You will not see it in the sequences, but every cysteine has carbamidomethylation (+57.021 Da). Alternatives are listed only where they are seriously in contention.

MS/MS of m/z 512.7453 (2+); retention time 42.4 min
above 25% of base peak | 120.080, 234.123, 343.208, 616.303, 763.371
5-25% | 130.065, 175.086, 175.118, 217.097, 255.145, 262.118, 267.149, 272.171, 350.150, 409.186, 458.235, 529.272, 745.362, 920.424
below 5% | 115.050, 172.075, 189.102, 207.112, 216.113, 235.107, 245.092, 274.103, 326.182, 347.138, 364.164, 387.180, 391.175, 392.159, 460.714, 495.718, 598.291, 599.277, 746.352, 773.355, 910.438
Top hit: NFFSADAPR
P(correct): 99%
PTMs: none; Elemental formula: C46H65N13O14; Measured neutral mass: 1023.476 Da
Annotated peaks:
m/z 175.118: y1
m/z 272.171: y2
m/z 343.208: y3
m/z 458.235: y4
m/z 529.272: y5
m/z 616.303: y6
m/z 763.371: y7
m/z 910.438: y8
m/z 262.118: b2
m/z 409.186: b3
m/z 255.145: y2-17
m/z 326.182: y3-17
m/z 598.291: y6-18
m/z 599.277: y6-17
m/z 745.362: y7-18
m/z 746.352: y7-17
m/z 245.092: b2-17
m/z 391.175: b3-18
m/z 392.159: b3-17
m/z 234.123: a2
m/z 207.112: internal-FS-28
m/z 217.097: internal-FS-18
m/z 235.107: internal-FS
m/z 274.103: internal-SAD
m/z 120.080: F immonium

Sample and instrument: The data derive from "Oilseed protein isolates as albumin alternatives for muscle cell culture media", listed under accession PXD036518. Experimental condition: organism: Brassica napus; material: rapeseed protein isolate; extract: alkaline extraction, acid precipitation, soluble at pH 7.2, ultrafiltration 3 kDa. The protease used was trypsin. Fragmentation by HCD; spectra measured on Orbitrap Exploris 480.